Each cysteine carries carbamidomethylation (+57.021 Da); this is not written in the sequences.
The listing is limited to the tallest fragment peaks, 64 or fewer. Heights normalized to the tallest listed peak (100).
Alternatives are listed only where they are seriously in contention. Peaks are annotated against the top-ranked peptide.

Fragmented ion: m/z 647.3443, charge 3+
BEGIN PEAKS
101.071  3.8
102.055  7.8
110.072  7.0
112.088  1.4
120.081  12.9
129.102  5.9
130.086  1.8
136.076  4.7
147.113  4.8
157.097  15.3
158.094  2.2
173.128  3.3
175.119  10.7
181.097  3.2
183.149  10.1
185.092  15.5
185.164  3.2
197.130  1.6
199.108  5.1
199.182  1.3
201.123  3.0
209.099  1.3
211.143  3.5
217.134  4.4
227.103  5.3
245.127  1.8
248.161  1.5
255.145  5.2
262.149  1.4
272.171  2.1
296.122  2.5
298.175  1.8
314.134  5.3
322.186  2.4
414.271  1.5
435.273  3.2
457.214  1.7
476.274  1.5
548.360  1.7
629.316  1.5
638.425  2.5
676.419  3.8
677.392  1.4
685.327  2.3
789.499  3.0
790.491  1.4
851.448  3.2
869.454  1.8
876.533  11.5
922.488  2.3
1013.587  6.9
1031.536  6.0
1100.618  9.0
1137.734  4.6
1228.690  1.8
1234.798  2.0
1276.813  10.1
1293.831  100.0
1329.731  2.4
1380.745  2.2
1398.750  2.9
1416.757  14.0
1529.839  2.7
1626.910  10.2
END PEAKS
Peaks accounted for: 101.07 (Q immonium) | 102.06 (E immonium) | 110.07 (H immonium) | 112.09 (R-NH3 immonium) | 120.08 (F immonium) | 157.10 (a2) | 158.09 (y1-NH3) | 175.12 (y1) | 185.09 (b2) | 296.12 (b3-H2O) | 298.18 (internal-PIS) | 314.13 (b3) | 322.19 (y2) | 435.27 (y3) | 548.36 (y4) | 676.42 (y5) | 789.50 (y6) | 869.45 (y15-H2O++) | 876.53 (y7) | 1013.59 (y8) | 1100.62 (y9) | 1228.69 (y10) | 1329.73 (y11) | 1398.75 (y12-H2O) | 1416.76 (y12) | 1529.84 (y13) | 1626.91 (y14)
Proposed peptides:
1) SPEPISTQSHSIQILFR, 0.99
Mods: none; Formula: C86H138N24O27; Monoisotopic mass: 1939.0163 Da; Intensity explained: 43%; Backbone bonds with an ion: 15 of 16

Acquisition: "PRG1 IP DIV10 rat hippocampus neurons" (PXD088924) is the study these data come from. Sample from Rattus norvegicus. Sample conditions: material: primary hippocampal neurons, immunoprecipitate; time: 10 days in vitro. Digestion of the proteins employed trypsin. Measured on Q Exactive HF-X. Processing: isotope clusters collapsed and converted to charge 1; other peaks left as measured.